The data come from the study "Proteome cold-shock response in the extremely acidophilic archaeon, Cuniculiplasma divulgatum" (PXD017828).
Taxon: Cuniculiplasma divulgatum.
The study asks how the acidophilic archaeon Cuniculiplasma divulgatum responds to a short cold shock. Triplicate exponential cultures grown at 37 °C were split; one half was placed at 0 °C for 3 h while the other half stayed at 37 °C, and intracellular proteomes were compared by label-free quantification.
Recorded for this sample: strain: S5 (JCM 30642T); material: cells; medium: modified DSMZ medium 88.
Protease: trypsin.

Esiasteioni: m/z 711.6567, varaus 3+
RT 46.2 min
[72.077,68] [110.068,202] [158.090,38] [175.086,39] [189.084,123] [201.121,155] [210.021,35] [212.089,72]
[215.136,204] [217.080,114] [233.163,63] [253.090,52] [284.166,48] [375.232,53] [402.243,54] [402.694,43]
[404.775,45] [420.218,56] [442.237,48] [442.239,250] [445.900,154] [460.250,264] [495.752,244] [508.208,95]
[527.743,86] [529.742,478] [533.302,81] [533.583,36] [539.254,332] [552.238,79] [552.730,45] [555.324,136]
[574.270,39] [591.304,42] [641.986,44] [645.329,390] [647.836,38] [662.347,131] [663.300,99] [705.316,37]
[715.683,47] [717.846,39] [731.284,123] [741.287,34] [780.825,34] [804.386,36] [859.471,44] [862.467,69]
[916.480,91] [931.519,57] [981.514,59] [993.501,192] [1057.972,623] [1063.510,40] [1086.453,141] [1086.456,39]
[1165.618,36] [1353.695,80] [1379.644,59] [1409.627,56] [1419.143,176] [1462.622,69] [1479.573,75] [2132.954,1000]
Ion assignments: 284.166 [y2] | 442.239 [y4] | 555.324 [y5] | 552.730 [b9++] | 1479.573 [b12] | 508.208 [b8-H2O++] | 1086.453 [b9-H2O] | 731.284 [b12-H2O++] | 780.825 [b13-H2O++] | 215.136 [a2] | 2132.954 [precursor]
Candidate peptides:
1. ELEEHHEEAMEDVLGTHK (prob. 90%)
Elemental formula: C89H137N25O34S
Theoretical neutral mass: 2131.9480 Da
Error: +0.1 ppm
Share of listed intensity explained: 27%
Bond coverage: 5 of 17
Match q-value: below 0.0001
Protein's organism: Cuniculiplasma divulgatum
Residues whose order the peaks leave open: E1-A9, M10-D12, G15-T16, H17-K18